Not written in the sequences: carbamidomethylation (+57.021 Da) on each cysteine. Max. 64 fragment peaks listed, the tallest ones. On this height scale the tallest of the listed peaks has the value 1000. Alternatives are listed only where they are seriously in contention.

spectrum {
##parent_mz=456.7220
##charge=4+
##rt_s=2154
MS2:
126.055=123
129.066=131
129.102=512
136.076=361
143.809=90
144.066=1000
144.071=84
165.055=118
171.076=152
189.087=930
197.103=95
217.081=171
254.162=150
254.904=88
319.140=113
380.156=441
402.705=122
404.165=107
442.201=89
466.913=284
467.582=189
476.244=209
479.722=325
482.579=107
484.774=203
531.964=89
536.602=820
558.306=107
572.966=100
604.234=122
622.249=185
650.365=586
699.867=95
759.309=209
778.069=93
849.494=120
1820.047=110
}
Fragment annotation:
y2 +HY 319.140
y5 +ESS 622.249
y6 +H 759.309
y6 2+ 380.156
y8 2+ +AK 479.722
y14 3+ 536.602
y14 4+ 402.705
b2 +DT 217.081
y5-H2O 604.234
a2 189.087
PR internal 254.162
PRPLAD internal 650.365
imm. Y 136.076
Assignment: DTPRPLADAKHESSHY - 90%
Formula: C78H118N24O27; Precursor error: -0.5 ppm; Explained intensity: 51%; Bonds covered: 5 of 15; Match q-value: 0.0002; Measured neutral mass: 1822.859 Da; Order taken from the database: D1-T2, P3-D8, A9-K10, E12-S14, H15-Y16

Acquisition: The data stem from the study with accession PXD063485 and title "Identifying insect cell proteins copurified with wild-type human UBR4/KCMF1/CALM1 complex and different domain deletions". Species sampled: Trichoplusia ni. Recorded for this sample: strain: High Five cells; material: purified recombinant human UBR4/KCMF1/CALM1 complex with copurified insect proteins; extract: HisTrap affinity and size-exclusion purification. Digestion: Asp-N. Mass spectrometer: Orbitrap Exploris 480. Fragmentation method: HCD.